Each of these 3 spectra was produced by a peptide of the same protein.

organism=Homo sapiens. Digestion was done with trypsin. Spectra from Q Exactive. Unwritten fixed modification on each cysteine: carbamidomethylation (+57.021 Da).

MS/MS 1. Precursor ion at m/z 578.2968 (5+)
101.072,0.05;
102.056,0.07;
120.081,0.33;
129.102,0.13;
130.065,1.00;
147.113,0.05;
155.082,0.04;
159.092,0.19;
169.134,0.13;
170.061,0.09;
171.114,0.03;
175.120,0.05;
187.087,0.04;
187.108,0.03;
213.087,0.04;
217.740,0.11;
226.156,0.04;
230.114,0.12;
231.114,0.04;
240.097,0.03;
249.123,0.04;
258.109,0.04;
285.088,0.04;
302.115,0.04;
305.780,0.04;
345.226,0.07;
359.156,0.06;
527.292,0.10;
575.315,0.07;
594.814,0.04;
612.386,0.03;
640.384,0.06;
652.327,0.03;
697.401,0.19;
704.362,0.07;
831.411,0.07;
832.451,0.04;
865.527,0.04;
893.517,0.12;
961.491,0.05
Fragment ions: 175.120 -> y(1) +R, 345.226 -> y(3) +GL, 575.315 -> y(5) +TE, 704.362 -> y(6) +E, 832.451 -> y(7) +K, 961.491 -> y(8) +E, 594.814 -> y(10)²⁺ +NL, 652.327 -> y(11)²⁺ +D, 527.292 -> b(4), 640.384 -> b(5) +L, 697.401 -> b(6) +G, 893.517 -> b(8) +PV, 612.386 -> a(5), 865.527 -> a(8), 359.156 -> TQE internal, 101.072 -> Imm-Q, 102.056 -> Imm-E, 120.081 -> Imm-F, 159.092 -> Imm-W
Candidates:
#1 LREQLGPVTQEFWDNLEKETEGLR, 0.99

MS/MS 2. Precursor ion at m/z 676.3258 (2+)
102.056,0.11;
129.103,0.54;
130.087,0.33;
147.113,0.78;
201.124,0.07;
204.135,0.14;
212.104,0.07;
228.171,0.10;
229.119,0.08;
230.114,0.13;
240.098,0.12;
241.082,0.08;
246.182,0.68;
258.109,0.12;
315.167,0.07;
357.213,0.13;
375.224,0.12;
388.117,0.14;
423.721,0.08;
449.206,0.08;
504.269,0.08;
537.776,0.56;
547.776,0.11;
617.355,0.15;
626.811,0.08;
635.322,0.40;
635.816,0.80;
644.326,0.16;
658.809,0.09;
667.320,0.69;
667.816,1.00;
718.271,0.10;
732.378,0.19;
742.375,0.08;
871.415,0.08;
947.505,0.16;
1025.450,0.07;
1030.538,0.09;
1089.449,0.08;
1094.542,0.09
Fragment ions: 147.113 -> y(1) +K, 246.182 -> y(2) +V, 375.224 -> y(3) +E, 504.269 -> y(4) +E, 617.355 -> y(5) +L, 732.378 -> y(6) +D, 947.505 -> y(8) +SK, 1094.542 -> y(9) +M[+15.9949], 547.776 -> y(9)²⁺, 258.109 -> b(2) +QE, 129.103 -> y(1)-H2O, 130.087 -> y(1)-NH3, 228.171 -> y(2)-H2O, 357.213 -> y(3)-H2O, 1030.538 -> y(9)-CH4SO, 240.098 -> b(2)-H2O, 241.082 -> b(2)-NH3, 388.117 -> b(3)-NH3, 718.271 -> b(6)-NH3, 1089.449 -> b(9)-NH3, 230.114 -> a(2), 644.326 -> parent-CH4SO²⁺, 667.320 -> parent-H2O²⁺, 667.816 -> parent-NH3²⁺, 201.124 -> DL-CO internal, 229.119 -> DL internal, 102.056 -> Imm-E
Candidates:
#1 QEM[+15.9949]SKDLEEVK, 0.99

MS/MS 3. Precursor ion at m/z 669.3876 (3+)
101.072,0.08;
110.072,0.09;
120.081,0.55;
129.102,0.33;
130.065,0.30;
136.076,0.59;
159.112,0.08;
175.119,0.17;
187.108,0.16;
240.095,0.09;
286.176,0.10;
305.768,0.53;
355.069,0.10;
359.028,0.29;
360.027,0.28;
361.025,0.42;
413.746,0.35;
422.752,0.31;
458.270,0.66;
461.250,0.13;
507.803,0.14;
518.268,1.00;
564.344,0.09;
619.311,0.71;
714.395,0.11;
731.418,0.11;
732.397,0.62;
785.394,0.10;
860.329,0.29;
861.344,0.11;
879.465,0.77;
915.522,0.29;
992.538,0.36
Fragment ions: 175.119 -> y(1) +R, 461.250 -> y(4) +SQA, 518.268 -> y(5) +G, 619.311 -> y(6) +T, 732.397 -> y(7) +L, 879.465 -> y(8) +F, 992.538 -> y(9) +L, 731.418 -> b(7), 422.752 -> b(8)²⁺ +L, 915.522 -> b(9) +A, 458.270 -> b(9)²⁺, 507.803 -> b(10)²⁺ +V, 564.344 -> b(11)²⁺ +L, 413.746 -> b(8)-H2O²⁺, 286.176 -> TLA internal, 101.072 -> Imm-Q, 120.081 -> Imm-F
Candidates:
#1 M[+15.9949]KAAVLTLAVLFLTGSQAR, 0.99

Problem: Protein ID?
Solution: Apolipoprotein A-I (APOA1, P02647).

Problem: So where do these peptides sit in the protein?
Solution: MKAAVLTLAVLFLTGSQAR (1-19), LREQLGPVTQEFWDNLEKETEGLR (84-107), QEMSKDLEEVK (108-118).

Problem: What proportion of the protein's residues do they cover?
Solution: The peptides cover 54 of the 267 residues, i.e. 20%.